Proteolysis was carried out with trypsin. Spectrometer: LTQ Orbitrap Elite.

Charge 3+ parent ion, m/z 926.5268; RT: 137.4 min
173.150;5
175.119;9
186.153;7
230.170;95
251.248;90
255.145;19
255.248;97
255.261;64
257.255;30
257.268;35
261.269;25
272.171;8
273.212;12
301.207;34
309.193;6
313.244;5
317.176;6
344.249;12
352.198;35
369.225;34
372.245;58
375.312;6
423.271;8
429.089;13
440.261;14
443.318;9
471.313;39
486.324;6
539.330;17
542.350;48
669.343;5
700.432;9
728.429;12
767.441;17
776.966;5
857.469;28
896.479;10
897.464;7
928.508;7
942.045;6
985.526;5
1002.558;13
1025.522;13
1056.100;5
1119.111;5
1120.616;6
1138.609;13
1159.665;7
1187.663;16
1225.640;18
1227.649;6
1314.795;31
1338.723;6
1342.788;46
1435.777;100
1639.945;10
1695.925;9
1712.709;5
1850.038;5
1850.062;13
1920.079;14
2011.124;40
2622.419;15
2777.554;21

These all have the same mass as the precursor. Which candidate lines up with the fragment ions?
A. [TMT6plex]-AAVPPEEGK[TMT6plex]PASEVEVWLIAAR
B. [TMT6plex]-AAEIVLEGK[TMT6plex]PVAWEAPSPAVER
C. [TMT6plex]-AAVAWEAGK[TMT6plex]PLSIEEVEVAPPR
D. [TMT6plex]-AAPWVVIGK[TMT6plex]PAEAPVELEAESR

[TMT6plex]-AAVAWEAGK[TMT6plex]PLSIEEVEVAPPR, option C. Matched b and y ions per candidate: 4 for A, 3 for B, 25 for C and 3 for D.

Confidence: 99%
Fragment ions: 175.119 = y_1; 272.171 = y_2; 369.225 = y_3; 440.261 = y_4; 539.330 = y_5; 767.441 = y_7; 896.479 = y_8; 1025.522 = y_9; 1138.609 = y_10; 1225.640 = y_11; 1338.723 = y_12; 1435.777 = y_13; 1850.062 = y_15; 301.207 = b_1; 372.245 = b_2; 471.313 = b_3; 542.350 = b_4; 728.429 = b_5; 857.469 = b_6; 928.508 = b_7; 985.526 = b_8; 1342.788 = b_9; 776.966 = b_11++; 1639.945 = b_12; 2011.124 = b_15; 255.145 = y_2-NH3; 352.198 = y_3-NH3; 273.212 = a_1; 344.249 = a_2; 443.318 = a_3; 700.432 = a_5; 1314.795 = a_9; 2777.554 = precursor; 486.324 = internal-AGK[TMT6plex]; 669.343 = internal-PLSIEE; 230.170 = whole tag